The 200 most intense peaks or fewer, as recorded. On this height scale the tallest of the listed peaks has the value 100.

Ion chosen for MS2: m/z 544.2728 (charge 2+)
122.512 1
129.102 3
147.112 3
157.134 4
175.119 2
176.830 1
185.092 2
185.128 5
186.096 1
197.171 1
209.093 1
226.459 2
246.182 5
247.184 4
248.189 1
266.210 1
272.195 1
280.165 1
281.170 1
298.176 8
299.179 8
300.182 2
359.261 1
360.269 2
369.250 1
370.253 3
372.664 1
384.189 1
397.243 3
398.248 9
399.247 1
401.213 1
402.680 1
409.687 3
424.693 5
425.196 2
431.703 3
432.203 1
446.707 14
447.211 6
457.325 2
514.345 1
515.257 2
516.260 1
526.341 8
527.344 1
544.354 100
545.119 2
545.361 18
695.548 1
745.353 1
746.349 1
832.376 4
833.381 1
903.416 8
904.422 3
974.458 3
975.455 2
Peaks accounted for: 175.119 y1, 401.213 y3, 515.257 y4, 745.353 y6, 832.376 y7, 903.416 y8, 974.458 y9, 185.128 b2, 384.189 y3-17, 157.134 a2, 516.260 y4 iso1, 833.381 y7 iso1, 904.422 y8 iso1, 975.455 y9 iso1
Candidates, best first:
#1 IAASTENPER - near certain, 99%
Modifications: none; Matched intensity: 14%; Bonds covered: 7 of 9; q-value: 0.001; Neutral mass: 1086.531 Da

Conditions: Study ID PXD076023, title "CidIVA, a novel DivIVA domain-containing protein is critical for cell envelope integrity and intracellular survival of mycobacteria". Conditions of this sample: organism: Mycobacterium smegmatis; material: cell lysate immunoprecipitate; treatment: anti-FLAG pull-down; time: 12 h growth. The protease here was trypsin. How were the spectra acquired? On orbitrap, using HCD.